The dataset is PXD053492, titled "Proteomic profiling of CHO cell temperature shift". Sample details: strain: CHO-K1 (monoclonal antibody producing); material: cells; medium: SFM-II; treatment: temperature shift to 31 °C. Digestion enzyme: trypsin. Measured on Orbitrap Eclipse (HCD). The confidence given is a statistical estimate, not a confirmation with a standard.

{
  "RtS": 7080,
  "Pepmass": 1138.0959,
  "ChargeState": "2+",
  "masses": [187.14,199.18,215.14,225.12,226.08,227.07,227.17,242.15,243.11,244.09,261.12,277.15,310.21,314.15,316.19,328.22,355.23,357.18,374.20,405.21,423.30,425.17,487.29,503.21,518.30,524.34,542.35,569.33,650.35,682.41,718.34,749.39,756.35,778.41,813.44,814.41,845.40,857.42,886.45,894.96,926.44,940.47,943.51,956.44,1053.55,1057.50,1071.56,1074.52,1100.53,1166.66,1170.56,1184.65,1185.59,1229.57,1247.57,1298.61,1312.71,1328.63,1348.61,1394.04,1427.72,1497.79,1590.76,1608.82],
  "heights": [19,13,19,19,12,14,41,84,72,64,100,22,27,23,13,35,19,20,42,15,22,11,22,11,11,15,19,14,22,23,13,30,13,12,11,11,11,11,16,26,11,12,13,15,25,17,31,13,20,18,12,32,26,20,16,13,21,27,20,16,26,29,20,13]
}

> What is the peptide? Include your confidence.
1) IITITGTQDQIQNAQYLLQN (confidence 0.99)

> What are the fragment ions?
{"261.12": "y2 +QN", "374.20": "y3 +L", "487.29": "y4 +L", "650.35": "y5 +Y", "778.41": "y6 +Q", "227.17": "b2 +II", "328.22": "b3 +T", "542.35": "b5 +IT", "943.51": "b9", "1071.56": "b10 +Q", "1184.65": "b11 +I", "1312.71": "b12 +Q", "1497.79": "b14 +NA", "243.11": "y2-H2O", "244.09": "y2-NH3", "357.18": "y3-NH3", "1074.52": "y9-NH3", "310.21": "b3-H2O", "423.30": "b4-H2O", "524.34": "b5-H2O", "682.41": "b7-H2O", "1053.55": "b10-H2O", "1166.66": "b11-H2O", "1608.82": "b15-NH3", "199.18": "a2", "187.14": "internal IT-CO", "215.14": "internal IT", "242.15": "internal QI", "277.15": "internal YL", "314.15": "internal QNA", "316.19": "internal TIT", "355.23": "internal LLQ", "405.21": "internal QYL", "518.30": "internal QYLL"}

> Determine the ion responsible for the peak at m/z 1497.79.
m/z 1497.79 corresponds to b14, i.e. the first 14 residues (IITITGTQDQIQNA), charge 1+.

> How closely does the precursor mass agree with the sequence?
Since the calculated m/z is 1138.1001, the error works out to -3.7 ppm.

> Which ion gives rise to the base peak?
That peak, m/z 261.12, is y2: the last 2 residues (QN), charge 1+.

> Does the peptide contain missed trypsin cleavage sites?
No missed cleavages.